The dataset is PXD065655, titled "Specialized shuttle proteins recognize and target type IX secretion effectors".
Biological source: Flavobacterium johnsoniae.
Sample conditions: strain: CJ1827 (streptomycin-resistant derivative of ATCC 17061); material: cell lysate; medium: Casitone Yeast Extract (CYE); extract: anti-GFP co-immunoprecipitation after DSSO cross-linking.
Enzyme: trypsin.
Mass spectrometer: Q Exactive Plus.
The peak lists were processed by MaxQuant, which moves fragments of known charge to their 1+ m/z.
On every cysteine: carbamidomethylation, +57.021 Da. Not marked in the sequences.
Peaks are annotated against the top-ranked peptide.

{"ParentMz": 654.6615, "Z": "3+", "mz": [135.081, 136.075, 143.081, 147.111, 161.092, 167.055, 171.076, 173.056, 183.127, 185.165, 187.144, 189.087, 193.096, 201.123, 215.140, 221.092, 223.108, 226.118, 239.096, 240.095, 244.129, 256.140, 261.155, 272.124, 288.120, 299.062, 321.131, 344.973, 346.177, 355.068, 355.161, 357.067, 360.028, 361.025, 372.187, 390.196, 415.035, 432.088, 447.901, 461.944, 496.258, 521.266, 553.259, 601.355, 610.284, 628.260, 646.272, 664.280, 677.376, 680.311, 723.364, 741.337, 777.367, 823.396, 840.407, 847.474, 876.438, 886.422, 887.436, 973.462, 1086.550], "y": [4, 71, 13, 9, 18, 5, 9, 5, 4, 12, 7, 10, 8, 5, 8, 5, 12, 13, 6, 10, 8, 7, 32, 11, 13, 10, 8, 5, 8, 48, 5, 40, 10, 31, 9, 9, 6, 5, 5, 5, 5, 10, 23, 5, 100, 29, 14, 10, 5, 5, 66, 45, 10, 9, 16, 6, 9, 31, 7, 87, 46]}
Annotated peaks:
y_1	147.11
y_2	261.16
y_3	390.20
y_4	553.26
y_5	610.28
y_6	723.36
y_7	886.42
y_8	973.46
y_9	1086.55
y_16++	887.44
b_2	189.09
b_7	664.28
b_8	777.37
b_9	876.44
y_2-NH3	244.13
y_3-H2O	372.19
b_2-H2O	171.08
b_3-H2O	272.12
b_7-H2O	646.27
a_2	161.09
int. GY-CO	193.10
int. IS	201.12
int. GY	221.09
int. TGE	288.12
imm Y	136.08
Likeliest peptide: STTSTGEIVISYLGYENK
Confidence: very strong
Elemental formula: C86H136N20O32; Calculated monoisotopic mass: 1960.9630 Da; Mass error: -0.1 ppm; Explained intensity: 59%; Bonds covered: 12 of 17; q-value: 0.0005; Observed mass: 1960.963 Da; Specificity: one end was not made by the enzyme; Residues the ladder does not order: S1-T2, T3-E7